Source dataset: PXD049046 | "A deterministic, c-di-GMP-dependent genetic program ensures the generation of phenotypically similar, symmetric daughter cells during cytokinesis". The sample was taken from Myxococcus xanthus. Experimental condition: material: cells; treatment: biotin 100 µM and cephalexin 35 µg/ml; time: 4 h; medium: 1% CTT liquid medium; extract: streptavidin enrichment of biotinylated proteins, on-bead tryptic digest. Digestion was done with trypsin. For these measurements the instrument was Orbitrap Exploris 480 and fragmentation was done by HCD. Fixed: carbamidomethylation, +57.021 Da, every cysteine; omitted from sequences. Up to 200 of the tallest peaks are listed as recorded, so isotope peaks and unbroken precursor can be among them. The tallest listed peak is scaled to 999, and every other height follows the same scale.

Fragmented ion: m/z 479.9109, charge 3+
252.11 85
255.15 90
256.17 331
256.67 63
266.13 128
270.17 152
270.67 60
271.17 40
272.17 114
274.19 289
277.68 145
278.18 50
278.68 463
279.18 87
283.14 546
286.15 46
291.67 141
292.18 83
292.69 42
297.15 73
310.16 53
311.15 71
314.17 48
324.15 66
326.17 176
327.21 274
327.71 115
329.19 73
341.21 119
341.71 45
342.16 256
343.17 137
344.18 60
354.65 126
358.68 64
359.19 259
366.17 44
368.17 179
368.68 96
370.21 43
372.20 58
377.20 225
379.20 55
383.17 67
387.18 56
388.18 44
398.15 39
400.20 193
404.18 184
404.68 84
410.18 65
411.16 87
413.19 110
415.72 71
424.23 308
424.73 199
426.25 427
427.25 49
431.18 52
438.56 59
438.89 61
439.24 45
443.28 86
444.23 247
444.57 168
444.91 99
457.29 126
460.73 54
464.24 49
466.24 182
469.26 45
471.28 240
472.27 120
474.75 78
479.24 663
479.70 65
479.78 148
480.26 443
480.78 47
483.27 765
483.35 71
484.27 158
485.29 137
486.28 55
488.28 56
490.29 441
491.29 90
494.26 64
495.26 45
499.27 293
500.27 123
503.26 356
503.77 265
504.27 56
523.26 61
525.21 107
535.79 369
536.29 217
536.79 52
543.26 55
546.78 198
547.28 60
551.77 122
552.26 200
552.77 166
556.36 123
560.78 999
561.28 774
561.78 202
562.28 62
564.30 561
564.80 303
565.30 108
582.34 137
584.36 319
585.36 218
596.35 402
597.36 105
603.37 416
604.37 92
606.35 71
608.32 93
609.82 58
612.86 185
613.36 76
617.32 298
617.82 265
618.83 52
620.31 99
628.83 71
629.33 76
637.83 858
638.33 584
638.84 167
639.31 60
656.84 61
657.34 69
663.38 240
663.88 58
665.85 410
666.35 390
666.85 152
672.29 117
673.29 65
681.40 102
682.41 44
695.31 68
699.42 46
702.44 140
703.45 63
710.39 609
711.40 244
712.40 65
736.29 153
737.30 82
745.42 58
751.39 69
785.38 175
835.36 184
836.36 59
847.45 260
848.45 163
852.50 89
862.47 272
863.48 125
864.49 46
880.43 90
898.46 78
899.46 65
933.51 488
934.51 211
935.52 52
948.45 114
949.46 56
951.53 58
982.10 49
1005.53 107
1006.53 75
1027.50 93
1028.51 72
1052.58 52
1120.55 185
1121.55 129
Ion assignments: {"377.20": "y3", "490.29": "y4", "603.37": "y5", "702.44": "y6", "862.47": "y7", "933.51": "y8", "535.79": "y9++", "564.30": "y10++", "637.83": "y11++", "736.29": "b6", "835.36": "b7", "359.19": "y3-H2O", "472.27": "y4-H2O", "628.83": "y11-H2O++", "283.14": "a2", "266.13": "internal GHA", "326.17": "internal LET-H2O", "342.16": "internal FGH", "344.18": "internal LET", "413.19": "internal FGHA", "444.23": "internal ACVL", "491.29": "y4 isotope", "536.29": "y9++ isotope", "536.79": "y9++ 2nd isotope", "564.80": "y10++ isotope", "565.30": "y10++ 2nd isotope", "604.37": "y5 isotope", "629.33": "y11-H2O++ isotope", "638.33": "y11++ isotope", "638.84": "y11++ 2nd isotope", "836.36": "b7 isotope", "863.48": "y7 isotope", "864.49": "y7 2nd isotope", "934.51": "y8 isotope", "935.52": "y8 2nd isotope"}
Shortlist:
* YFGHACVLLETK (confidence 0.99)
Calculated monoisotopic mass: 1436.7122 Da; Explained intensity: 28%; Bond coverage: 9 of 11; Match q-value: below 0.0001; Measured neutral mass: 1436.711 Da; Order not shown by the fragments: E10-K12
Further peaks fit a co-eluting peptide: IKGWVPIDGTHNLGPGPR, 4+, precursor 479.26. Ions: y2 272.17, y3 329.19, y4 426.25, y5 483.27, b4 485.29, b5 584.36, y6 596.35, b6 681.40, y7 710.39, y8 847.45, y10 1005.53, y11 1120.55